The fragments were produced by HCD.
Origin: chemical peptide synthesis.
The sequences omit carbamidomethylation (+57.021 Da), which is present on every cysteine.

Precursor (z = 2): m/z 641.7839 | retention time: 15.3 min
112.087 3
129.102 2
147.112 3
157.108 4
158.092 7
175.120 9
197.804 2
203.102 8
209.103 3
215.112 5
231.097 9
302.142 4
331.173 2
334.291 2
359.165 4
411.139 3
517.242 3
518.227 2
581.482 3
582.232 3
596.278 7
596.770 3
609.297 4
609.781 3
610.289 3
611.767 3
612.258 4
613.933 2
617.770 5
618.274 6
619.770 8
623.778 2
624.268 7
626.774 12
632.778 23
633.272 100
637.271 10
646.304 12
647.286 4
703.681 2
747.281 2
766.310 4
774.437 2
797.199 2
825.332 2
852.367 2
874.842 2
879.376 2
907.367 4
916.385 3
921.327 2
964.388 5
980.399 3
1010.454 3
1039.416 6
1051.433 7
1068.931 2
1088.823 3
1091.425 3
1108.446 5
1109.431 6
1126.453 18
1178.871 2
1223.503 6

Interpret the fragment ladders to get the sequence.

Neutral mass 1281.553 Da (precursor m/z 641.7839, 2+).

With water plus a proton (19.018) as the starting point, the y ladder from the C-terminus reads:
y1 175.120: +156.102 = R
y? 637.271: +462.151 = an unread stretch
y? 766.310: +129.039 = E
y? 1039.416: +273.106 = possibly C(+57.02) + L/I, or S + W (order not shown)
y? 1126.453: +87.037 = S
Step from the last y ion to MH+: 156.11 = R

b ladder (N-terminus first), start = proton (1.007):
b? 331.173: +330.166 = an unread stretch
b? 517.242: +186.069 = W
b? 646.304: +129.062 = E
b? 907.367: +261.063 = possibly C(+57.02) + T, or M(+15.99) + N (order not shown)
b? 964.388: +57.021 = G
b? 1051.433: +87.045 = S
b? 1108.446: +57.013 = G
Difference between MH+ less water and the last b ion: 156.10 = R

b 331.173 plus y 1039.416 differs from the neutral mass plus two protons by 87.02 = S

Reading, N- to C-terminus: RSSWE[gap 261.063]GSGR (unresolved stretches are given as masses).

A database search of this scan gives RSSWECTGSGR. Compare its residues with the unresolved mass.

Gap 261.063 -> C[Carbamidomethyl]T (261.078)
The whole peptide comes to 1281.552 Da, against 1281.553 measured.

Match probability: 0.99
Assigned peaks: 112.087 R-NH3 immonium; 157.108 y1-H2O; 158.092 y1-NH3; 175.120 y1; 215.112 y2-NH3; 302.142 y3-NH3; 331.173 b3; 359.165 y4-NH3; 517.242 b4; 632.778 prec-H2O 2+; 633.272 prec-NH3 2+; 637.271 y6; 646.304 b5; 766.310 y7; 879.376 a7; 907.367 b7; 964.388 b8; 1039.416 y9; 1051.433 b9; 1091.425 b10-NH3; 1108.446 b10; 1109.431 y10-NH3; 1126.453 y10